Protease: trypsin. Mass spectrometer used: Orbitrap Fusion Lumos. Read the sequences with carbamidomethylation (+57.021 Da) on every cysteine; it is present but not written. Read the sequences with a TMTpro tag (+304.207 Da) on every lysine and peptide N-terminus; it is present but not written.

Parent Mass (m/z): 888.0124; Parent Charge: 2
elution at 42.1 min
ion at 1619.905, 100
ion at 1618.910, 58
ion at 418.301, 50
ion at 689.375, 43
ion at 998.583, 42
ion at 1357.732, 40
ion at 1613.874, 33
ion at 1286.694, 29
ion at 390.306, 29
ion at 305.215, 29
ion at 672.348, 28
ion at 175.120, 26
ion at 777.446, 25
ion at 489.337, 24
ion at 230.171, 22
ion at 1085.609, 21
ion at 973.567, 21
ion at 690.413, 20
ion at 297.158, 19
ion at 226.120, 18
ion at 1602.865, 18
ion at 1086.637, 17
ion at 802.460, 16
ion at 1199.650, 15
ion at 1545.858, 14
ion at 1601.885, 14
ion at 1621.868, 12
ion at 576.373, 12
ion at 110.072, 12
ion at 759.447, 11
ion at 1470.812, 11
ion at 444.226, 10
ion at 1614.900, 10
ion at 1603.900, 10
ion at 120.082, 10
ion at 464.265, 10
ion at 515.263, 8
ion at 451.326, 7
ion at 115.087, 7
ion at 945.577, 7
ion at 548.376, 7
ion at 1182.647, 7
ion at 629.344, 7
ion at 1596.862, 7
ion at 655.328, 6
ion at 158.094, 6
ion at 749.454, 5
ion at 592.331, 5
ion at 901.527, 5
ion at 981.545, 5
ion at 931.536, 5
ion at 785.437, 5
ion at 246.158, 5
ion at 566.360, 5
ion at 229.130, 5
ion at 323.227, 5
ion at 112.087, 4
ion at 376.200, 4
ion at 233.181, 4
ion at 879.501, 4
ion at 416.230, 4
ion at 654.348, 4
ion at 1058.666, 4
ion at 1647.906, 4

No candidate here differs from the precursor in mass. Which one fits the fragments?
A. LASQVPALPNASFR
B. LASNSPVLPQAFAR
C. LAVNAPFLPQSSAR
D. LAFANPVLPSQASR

B; LASNSPVLPQAFAR. Matched b and y ions by option: 7 for A, 19 for B, 6 for C and 5 for D.

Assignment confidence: 99%
Fragment assignments: {"175.12": "y1", "246.16": "y2", "464.27": "y4", "592.33": "y5", "689.38": "y6", "802.46": "y7", "901.53": "y8", "998.58": "y9", "1085.61": "y10", "1199.65": "y11", "1286.69": "y12", "1357.73": "y13", "418.30": "b1", "489.34": "b2", "576.37": "b3", "690.41": "b4", "777.45": "b5", "973.57": "b7", "1086.64": "b8", "158.09": "y1-NH3", "229.13": "y2-NH3", "376.20": "y3-NH3", "672.35": "y6-NH3", "785.44": "y7-NH3", "981.55": "y9-NH3", "1182.65": "y11-NH3", "759.45": "b5-H2O", "390.31": "a1", "548.38": "a3", "749.45": "a5", "945.58": "a7", "879.50": "p-NH3^2+", "226.12": "PQ internal", "297.16": "PQA internal", "444.23": "PQAF internal", "515.26": "PQAFA internal", "112.09": "imm. R-NH3", "120.08": "imm. F", "305.22": "intact tag"}